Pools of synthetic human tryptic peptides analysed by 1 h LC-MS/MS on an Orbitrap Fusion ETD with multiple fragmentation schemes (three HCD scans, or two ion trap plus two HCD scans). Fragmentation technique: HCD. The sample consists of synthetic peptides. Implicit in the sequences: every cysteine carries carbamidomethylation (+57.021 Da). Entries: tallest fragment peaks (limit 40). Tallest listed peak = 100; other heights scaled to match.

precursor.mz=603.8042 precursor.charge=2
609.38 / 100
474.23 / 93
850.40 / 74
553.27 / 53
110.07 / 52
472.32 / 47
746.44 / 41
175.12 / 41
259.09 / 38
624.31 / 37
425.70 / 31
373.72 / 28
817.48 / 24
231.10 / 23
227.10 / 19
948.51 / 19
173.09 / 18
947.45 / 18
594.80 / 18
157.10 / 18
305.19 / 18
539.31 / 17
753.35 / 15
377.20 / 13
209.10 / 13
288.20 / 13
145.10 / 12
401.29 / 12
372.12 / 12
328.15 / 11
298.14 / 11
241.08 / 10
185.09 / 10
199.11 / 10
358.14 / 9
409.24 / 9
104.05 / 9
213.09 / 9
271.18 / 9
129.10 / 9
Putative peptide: EEMAHHALLR, probability 99%
Calculated monoisotopic mass: 1205.5975 Da
Intensity explained: 52%
Cleavages seen: 8 of 9
Neutral mass: 1205.594 Da
Order not shown by the fragments: none
Assignments:
609.38 / 100 y5
474.23 / 93 ?
850.40 / 74 ?
553.27 / 53 ?
110.07 / 52 imm. H
472.32 / 47 y4
746.44 / 41 y6
175.12 / 41 y1
259.09 / 38 b2
624.31 / 37 ?
425.70 / 31 ?
373.72 / 28 y6++
817.48 / 24 y7
231.10 / 23 a2
227.10 / 19 ?
948.51 / 19 y8
173.09 / 18 ?
947.45 / 18 ?
594.80 / 18 p-H2O++
157.10 / 18 ?
305.19 / 18 y5++
539.31 / 17 ?
753.35 / 15 ?
377.20 / 13 ?
209.10 / 13 internal AH
288.20 / 13 y2
145.10 / 12 ?
401.29 / 12 y3
372.12 / 12 b3-H2O
328.15 / 11 ?
298.14 / 11 ?
241.08 / 10 b2-H2O
185.09 / 10 ?
199.11 / 10 ?
358.14 / 9 ?
409.24 / 9 y7++
104.05 / 9 imm. M
213.09 / 9 ?
271.18 / 9 y2-NH3
129.10 / 9 ?